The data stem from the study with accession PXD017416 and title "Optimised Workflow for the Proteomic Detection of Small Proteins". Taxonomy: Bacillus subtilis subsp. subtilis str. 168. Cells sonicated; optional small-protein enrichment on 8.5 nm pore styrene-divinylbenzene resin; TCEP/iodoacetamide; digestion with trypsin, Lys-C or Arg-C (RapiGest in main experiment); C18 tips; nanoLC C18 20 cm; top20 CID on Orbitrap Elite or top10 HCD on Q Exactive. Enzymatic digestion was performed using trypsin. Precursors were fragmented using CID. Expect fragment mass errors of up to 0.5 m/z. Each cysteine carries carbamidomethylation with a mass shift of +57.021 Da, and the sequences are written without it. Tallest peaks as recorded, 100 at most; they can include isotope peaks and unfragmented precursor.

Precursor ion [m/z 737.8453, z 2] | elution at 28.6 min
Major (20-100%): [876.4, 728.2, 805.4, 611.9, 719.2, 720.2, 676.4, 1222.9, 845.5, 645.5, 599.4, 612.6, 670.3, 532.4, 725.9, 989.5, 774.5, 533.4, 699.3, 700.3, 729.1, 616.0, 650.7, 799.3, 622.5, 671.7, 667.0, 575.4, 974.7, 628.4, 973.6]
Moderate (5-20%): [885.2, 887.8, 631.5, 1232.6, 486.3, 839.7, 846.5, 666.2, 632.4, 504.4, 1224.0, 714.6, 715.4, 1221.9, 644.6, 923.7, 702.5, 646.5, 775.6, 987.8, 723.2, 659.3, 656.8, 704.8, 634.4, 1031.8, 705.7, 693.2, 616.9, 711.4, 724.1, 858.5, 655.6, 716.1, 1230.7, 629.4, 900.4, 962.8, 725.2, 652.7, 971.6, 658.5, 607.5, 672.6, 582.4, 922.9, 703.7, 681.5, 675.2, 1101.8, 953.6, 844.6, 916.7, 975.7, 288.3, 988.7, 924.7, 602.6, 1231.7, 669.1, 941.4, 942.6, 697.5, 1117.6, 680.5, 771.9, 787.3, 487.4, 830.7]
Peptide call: IEDQLAETAQYHG (prob. 99%)
Elemental formula: C63H95N17O24
Theoretical neutral mass: 1473.6736 Da
Intensity explained: 22%
Bonds covered: 9 of 12
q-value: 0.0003
Precursor neutral mass: 1473.676 Da
Cleavage: one end was not made by the enzyme
Labelled peaks:
| m/z | ion |
|---|---|
| 486.3 | b4 |
| 504.4 | y4 |
| 575.4 | y5 |
| 582.4 | b5-17 |
| 599.4 | b5 |
| 670.3 | b6 |
| 676.4 | y6 |
| 681.5 | y12^2+ |
| 805.4 | y7 |
| 876.4 | y8 |
| 900.4 | b8 |
| 971.6 | b9 |
| 989.5 | y9 |
| 1117.6 | y10 |
| 1232.6 | y11 |